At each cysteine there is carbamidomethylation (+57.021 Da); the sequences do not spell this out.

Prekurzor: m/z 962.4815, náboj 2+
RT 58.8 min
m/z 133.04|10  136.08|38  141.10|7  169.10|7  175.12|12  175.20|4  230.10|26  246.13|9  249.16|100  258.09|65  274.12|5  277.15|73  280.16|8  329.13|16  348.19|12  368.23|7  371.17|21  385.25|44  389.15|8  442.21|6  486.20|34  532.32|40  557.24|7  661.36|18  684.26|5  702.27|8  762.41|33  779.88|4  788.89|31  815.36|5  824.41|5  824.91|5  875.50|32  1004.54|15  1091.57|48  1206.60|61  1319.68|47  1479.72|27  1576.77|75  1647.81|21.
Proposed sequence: YIAPCLDSELTEFPLR [99%]
Modified residues: only the fixed ones; Theoretical neutral mass: 1922.9448 Da; Share of listed intensity explained: 97%; Protein: SPARC (Sparc, P07214); Protein positions: 150-165; Organism: Mus musculus; Neutral mass: 1922.948 Da
Assigned peaks: [(249.16, "a2"), (1576.77, "y13"), (277.15, "b2"), (258.09, "internal-PC"), (1206.60, "y10"), (1091.57, "y9"), (1319.68, "y11"), (385.25, "y3"), (532.32, "y4"), (136.08, "immonium Y"), (486.20, "internal-PCLD"), (762.41, "y6"), (875.50, "y7"), (788.89, "y13 2+"), (1479.72, "y12"), (230.10, "internal-PC-CO"), (371.17, "internal-PCL"), (1647.81, "y14"), (661.36, "y5"), (329.13, "internal-APC"), (1004.54, "y8"), (348.19, "b3"), (175.12, "y1"), (133.04, "immonium C(cam)"), (246.13, "internal-CL-CO"), (389.15, "internal-CLD"), (702.27, "internal-PCLDSE"), (169.10, "internal-AP"), (368.23, "y3-NH3"), (141.10, "internal-AP-CO"), (442.21, "internal-IAPC"), (824.91, "y14 2+ 13C"), (824.41, "y14 2+"), (274.12, "internal-CL"), (779.88, "y13-H2O 2+")]

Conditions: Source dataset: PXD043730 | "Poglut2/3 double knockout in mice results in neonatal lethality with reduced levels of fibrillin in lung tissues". Sample from Mus musculus. The digesting enzyme was trypsin. Peptides were fragmented with HCD and the spectra were recorded on Q Exactive.